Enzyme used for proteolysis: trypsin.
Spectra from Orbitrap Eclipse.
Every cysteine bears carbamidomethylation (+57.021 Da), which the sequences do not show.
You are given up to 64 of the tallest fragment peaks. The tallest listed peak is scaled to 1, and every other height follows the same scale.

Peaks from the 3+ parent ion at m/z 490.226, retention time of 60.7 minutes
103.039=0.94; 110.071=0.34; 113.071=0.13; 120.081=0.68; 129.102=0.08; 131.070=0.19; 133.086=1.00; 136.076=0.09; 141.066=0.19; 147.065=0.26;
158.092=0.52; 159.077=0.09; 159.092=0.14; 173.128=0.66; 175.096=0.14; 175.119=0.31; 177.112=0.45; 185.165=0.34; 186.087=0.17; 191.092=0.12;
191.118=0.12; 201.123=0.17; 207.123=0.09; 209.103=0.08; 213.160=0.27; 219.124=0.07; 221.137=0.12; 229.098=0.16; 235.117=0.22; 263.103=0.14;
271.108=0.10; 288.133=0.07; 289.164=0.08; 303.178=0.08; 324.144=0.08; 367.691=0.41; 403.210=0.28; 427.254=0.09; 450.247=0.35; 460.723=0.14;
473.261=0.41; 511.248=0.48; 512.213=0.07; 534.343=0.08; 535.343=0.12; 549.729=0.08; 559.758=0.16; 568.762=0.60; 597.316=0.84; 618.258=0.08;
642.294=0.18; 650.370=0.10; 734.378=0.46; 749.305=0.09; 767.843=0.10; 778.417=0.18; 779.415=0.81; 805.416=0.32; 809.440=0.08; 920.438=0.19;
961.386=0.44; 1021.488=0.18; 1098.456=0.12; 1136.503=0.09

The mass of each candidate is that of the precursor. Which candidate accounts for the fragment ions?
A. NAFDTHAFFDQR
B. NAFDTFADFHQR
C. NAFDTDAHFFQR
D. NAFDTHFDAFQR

C. The number of matched b and y ions is 10 for A, 10 for B, 15 for C and 11 for D.

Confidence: 99%
Annotation: y4 at 597.316 | F immonium at 120.081 | y9^2 at 568.762 | a2 at 158.092 | y8^2 at 511.248 | y5 at 734.378 | y5^2 at 367.691 | y3 at 450.247 | H immonium at 110.071 | y6 at 805.416 | y1 at 175.119 | y6^2 at 403.210 | y7 at 920.438 | y8 at 1021.488 | y10^2 at 642.294 | b2 at 186.087 | y9-18^2 at 559.758 | int(FD) at 263.103 | y7^2 at 460.723 | y2 at 303.178 | int(AH) at 209.103